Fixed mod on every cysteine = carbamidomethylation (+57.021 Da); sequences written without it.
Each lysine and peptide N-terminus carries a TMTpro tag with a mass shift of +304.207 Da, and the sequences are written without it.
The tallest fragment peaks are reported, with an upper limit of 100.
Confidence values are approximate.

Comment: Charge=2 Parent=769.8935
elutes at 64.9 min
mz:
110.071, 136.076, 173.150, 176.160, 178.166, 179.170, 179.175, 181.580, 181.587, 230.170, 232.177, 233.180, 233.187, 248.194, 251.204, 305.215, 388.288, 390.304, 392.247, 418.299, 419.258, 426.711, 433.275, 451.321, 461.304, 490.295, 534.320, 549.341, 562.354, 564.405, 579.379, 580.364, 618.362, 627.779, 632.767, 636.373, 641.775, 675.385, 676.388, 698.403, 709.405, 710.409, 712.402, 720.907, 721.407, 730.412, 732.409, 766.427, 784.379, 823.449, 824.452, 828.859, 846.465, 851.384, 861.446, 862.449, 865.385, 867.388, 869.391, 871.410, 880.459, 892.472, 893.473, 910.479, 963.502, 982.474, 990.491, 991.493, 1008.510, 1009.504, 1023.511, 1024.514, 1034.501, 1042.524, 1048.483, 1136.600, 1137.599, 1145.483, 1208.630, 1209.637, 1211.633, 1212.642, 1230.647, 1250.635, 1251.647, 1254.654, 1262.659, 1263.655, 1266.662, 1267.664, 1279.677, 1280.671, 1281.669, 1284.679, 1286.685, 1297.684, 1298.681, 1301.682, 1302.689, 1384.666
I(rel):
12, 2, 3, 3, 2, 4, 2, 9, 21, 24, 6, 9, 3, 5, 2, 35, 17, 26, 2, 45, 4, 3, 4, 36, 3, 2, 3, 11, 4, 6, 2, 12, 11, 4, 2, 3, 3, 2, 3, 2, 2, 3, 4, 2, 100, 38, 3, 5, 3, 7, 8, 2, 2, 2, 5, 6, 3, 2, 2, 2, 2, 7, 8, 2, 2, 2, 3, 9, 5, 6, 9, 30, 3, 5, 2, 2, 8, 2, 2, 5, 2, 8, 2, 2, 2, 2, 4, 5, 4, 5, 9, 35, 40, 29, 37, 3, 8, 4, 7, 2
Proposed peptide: IMS(ph)GGEEK
Probability correct: 0.99
Modified residues: phosphorylation on S3
Calculated monoisotopic mass: 1537.7708 Da
Cleavages seen: 7 of 7
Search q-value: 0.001
Protein match: GTPase-activating protein, putative (PF3D7_1405100, Q8IM43)
Neutral mass: 1537.772 Da
Peaks accounted for: {"y(1)": 451.321, "y(2)": 580.364, "y(3)": 709.405, "y(4)": 766.427, "y(5)": 823.449, "b(1)": 418.299, "b(2)": 549.341, "y(2)-H2O": 562.354, "y(6)-H3PO4": 892.472, "y(7)-H3PO4": 1023.511, "b(3)-H3PO4": 618.362, "b(4)-H3PO4": 675.385, "b(5)-H3PO4": 732.409, "b(6)-H3PO4": 861.446, "b(7)-H3PO4": 990.491, "a(1)": 390.304, "precursor-H3PO4++": 720.907, "intact tag": 305.215, "y(5) isotope": 824.452, "y(6)-H3PO4 isotope": 893.473}

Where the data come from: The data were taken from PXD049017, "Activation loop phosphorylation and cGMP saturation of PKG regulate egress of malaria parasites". Sampled organism(s): Plasmodium falciparum 3D7. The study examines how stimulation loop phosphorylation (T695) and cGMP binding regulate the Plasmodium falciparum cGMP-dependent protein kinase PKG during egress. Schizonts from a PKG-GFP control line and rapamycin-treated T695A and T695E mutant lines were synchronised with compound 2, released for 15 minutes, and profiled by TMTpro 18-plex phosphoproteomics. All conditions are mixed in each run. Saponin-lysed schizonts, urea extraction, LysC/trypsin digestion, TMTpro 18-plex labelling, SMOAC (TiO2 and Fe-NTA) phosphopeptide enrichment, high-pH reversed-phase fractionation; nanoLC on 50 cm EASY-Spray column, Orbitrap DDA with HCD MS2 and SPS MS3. Recorded for this sample: strain: 3D7; material: schizonts; treatment: compound 2 for 2 h then washout for 15 min; extract: phosphopeptides (SMOAC TiO2 and Fe-NTA), high pH reversed-phase fraction; tmt mix: PKG-GFP control, pkg T695A and pkg T695E lines (rapamycin treated), 3 biological x 2 technical replicates; fraction: 4. Protease for the digest: trypsin. Instrument used: Orbitrap Eclipse. Fragmentation used: HCD.